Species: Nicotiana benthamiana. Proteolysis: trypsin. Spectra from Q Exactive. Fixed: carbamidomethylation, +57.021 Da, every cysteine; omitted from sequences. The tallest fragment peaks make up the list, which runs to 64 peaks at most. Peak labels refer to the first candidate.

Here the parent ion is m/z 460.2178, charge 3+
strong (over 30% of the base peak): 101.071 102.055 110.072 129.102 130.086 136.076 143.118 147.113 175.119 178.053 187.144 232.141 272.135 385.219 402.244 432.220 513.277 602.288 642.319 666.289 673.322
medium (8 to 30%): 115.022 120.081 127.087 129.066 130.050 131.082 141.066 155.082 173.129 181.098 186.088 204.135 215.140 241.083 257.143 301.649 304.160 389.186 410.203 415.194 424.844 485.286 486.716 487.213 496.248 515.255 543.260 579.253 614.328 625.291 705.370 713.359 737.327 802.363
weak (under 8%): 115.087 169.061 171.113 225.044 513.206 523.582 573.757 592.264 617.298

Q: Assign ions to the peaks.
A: 175.119 y1 +R, 304.160 y2 +E, 432.220 y3 +Q, 579.253 y4 +M[Oxidation], 666.289 y5 +S, 737.327 y6 +A, 272.135 b2 +RD, 385.219 b3 +L, 513.277 b4 +Q, 257.143 b4++, 642.319 b5 +E, 713.359 b6 +A, 415.194 y3-NH3, 515.255 y4-CH4SO, 602.288 y5-CH4SO, 673.322 y6-CH4SO, 802.363 y7-CH4SO, 496.248 b4-NH3, 625.291 b5-NH3, 485.286 a4, 614.328 a5, 101.071 immonium Q, 102.055 immonium E

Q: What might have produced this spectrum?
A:
  RDLQEASM[Oxidation]QER: 99%

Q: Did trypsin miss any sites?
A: Yes: after R1 (1 in all).

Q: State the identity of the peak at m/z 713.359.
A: Ion b6 is the peak at m/z 713.359: the first 6 residues (RDLQEA), charge 1+.

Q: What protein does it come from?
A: Senescence-specific cysteine protease SAG39 (LOC107774651, A0A1S3YCM0, Nicotiana tabacum), residues 27 to 37.

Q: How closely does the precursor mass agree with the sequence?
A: That is an error of +0.6 ppm, since the calculated m/z is 460.2175.